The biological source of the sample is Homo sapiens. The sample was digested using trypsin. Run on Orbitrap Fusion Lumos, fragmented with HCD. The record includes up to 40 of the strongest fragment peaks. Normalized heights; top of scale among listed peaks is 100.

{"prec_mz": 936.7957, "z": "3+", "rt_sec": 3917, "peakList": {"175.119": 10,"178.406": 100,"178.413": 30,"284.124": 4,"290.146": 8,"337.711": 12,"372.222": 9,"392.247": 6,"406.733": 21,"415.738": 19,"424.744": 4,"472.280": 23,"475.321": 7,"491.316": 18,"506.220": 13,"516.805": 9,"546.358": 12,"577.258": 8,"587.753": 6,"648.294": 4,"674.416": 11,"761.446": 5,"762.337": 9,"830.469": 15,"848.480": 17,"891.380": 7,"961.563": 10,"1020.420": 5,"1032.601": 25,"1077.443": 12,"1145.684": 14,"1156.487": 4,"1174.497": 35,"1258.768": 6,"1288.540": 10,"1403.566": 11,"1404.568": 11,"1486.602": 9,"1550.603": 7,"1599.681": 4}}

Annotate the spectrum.
175.119 y1; 284.124 PGE internal; 290.146 y2; 475.321 b2; 506.220 y4; 546.358 b3; 577.258 y5; 587.753 y11++; 648.294 y6; 674.416 b4; 761.446 b5; 762.337 y7; 830.469 b6-H2O; 848.480 b6; 891.380 y8; 961.563 b7; 1020.420 y9; 1032.601 b8; 1077.443 y10; 1145.684 b9; 1156.487 y11-H2O; 1174.497 y11; 1258.768 b10; 1288.540 y12; 1403.566 y13; 1404.568 y13 13C; 1486.602 y14-CH4SO; 1550.603 y14; 1599.681 y15-CH4SO

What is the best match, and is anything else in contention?
(tmtpro)-GLAQSSLALLM(ox)DNPGEENAASEDR [secure, 99%]

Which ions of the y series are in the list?
y1, y2, y4, y5, y6, y7, y8, y9, y10, y11, y12, y13 and y14.